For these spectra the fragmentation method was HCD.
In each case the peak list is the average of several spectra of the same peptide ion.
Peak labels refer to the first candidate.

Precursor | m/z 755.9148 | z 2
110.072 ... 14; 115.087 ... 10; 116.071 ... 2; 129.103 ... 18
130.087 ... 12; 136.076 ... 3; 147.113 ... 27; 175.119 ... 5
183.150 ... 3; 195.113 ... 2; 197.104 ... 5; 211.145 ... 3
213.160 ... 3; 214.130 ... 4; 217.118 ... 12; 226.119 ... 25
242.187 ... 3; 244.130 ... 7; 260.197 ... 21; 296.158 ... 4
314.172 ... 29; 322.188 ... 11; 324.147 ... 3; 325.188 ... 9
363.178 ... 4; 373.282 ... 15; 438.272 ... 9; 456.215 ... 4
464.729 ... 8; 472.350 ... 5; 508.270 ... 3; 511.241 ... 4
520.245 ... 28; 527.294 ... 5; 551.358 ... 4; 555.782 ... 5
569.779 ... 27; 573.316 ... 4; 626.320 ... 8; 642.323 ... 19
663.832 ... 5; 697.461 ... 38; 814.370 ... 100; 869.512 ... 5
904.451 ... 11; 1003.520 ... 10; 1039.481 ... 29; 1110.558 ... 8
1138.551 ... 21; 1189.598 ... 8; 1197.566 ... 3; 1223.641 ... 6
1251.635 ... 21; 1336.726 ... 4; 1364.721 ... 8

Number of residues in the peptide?
A total of 14 residues.

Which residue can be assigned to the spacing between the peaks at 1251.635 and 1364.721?
Observed 113.086, residue mass 113.084, matched to leucine or isoleucine (L/I).

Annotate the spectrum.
{"y1+": 147.113, "y2+": 260.197, "y3+": 373.282, "y4+": 472.350, "y6+": 697.461, "y8+": 869.512, "b2+": 214.130, "b5+": 527.294, "b6+": 642.323, "b8+": 814.370, "b9++": 456.215, "b10+": 1039.481, "b10++": 520.245, "b11+": 1138.551, "b11++": 569.779, "b12+": 1251.635, "b12++": 626.320, "b13+": 1364.721, "y1-H2O+": 129.103, "y1-NH3+": 130.087, "y2-H2O+": 242.187, "b2-NH3+": 197.104, "b10-H2O++": 511.241, "a11+": 1110.558, "a12+": 1223.641, "a13+": 1336.726, "internal VL": 213.160, "internal PQ": 226.119, "internal IAE-H2O": 296.158, "internal IAE": 314.172, "internal PQV": 325.188, "internal PQVL": 438.272, "internal PQVLI": 551.358}

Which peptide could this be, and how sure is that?
GRIAEDGDPQVLIK
Estimated confidence: 99%